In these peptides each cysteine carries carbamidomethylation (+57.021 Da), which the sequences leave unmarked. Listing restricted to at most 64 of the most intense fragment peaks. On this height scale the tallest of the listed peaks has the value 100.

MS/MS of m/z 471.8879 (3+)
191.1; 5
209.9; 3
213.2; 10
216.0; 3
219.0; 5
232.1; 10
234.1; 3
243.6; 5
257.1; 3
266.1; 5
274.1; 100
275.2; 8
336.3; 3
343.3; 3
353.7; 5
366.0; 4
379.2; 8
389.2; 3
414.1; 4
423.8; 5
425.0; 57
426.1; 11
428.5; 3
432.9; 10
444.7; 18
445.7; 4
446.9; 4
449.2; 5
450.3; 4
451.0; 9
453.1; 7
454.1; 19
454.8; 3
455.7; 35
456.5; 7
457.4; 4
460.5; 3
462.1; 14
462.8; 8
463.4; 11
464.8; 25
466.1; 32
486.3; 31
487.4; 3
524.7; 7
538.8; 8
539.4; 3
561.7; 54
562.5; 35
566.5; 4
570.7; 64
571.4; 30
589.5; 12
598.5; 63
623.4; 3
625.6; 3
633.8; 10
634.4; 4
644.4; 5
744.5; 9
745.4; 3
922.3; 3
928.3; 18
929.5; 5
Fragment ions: 274.1 y2 +VR, 389.2 y3 +D, 486.3 y4 +P, 644.4 y6 +GT, 524.7 y9²⁺ +K[+15.9949]EM, 598.5 y10²⁺ +M[+15.9949], 633.8 y11²⁺ +A, 219.0 b2 +FA, 366.0 b3 +M[+15.9949], 928.3 b8, 464.8 b8²⁺, 570.7 b10²⁺ +PD, 379.2 y7-H2O²⁺, 589.5 y10-H2O²⁺, 455.7 b8-H2O²⁺, 561.7 b10-H2O²⁺, 191.1 a2, 466.1 p-H2O³⁺, 487.4 y4 isotope, 929.5 b8 isotope
Possible sequences:
1. FAM[+15.9949]K[+15.9949]EMGTPDVR, probability 55%
2. FAMK[+15.9949]EM[+15.9949]GTPDVR, probability 40%
From protein: Large ribosomal subunit protein eL31 (RPL31, P62899)
Species: Homo sapiens
Precursor neutral mass: 1412.642 Da

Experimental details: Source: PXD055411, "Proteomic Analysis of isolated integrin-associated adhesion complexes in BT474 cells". The sample analysed here came from Homo sapiens. Experimental condition: strain: BT474; material: isolated integrin-associated adhesion complexes. The instrument used was LTQ FT. Fragment tolerance: 0.5 m/z.